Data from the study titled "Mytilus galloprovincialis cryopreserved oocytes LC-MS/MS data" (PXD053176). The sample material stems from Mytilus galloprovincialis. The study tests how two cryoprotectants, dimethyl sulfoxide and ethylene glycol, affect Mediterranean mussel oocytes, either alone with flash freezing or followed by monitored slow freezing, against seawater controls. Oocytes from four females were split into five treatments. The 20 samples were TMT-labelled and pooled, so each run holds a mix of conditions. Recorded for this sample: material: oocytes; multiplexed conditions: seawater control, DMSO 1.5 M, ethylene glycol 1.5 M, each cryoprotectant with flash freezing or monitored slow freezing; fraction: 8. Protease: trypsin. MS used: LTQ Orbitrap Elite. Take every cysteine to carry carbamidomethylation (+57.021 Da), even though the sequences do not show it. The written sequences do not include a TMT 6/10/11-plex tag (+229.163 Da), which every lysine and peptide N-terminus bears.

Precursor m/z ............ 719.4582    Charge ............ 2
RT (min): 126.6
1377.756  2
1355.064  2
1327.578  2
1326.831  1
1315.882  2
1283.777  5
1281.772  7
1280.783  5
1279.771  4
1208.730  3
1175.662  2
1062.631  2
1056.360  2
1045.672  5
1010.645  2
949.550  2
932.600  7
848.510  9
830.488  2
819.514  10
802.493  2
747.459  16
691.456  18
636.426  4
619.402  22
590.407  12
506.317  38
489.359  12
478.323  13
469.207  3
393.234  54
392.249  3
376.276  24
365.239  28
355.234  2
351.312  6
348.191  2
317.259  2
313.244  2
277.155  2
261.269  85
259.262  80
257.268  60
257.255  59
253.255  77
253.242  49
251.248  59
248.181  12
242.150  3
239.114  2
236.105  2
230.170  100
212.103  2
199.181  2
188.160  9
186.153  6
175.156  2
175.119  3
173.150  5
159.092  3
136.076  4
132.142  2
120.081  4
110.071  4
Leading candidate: YLLQTTLK (prob. 0.99)
Calculated mass: 1436.9008 Da
Cleavages seen: 7 of 7
Organism: Mytilus galloprovincialis
Neutral mass: 1436.902 Da
Fragment assignments:
376.276	y1 +K
489.359	y2 +L
590.407	y3 +T
691.456	y4 +T
819.514	y5 +Q
932.600	y6 +L
393.234	b1 +Y
506.317	b2 +L
619.402	b3 +L
747.459	b4 +Q
848.510	b5 +T
949.550	b6 +T
1062.631	b7 +L
802.493	y5-NH3
365.239	a1
478.323	a2
355.234	internal LLQ
136.076	immonium Y
230.170	cleaved tag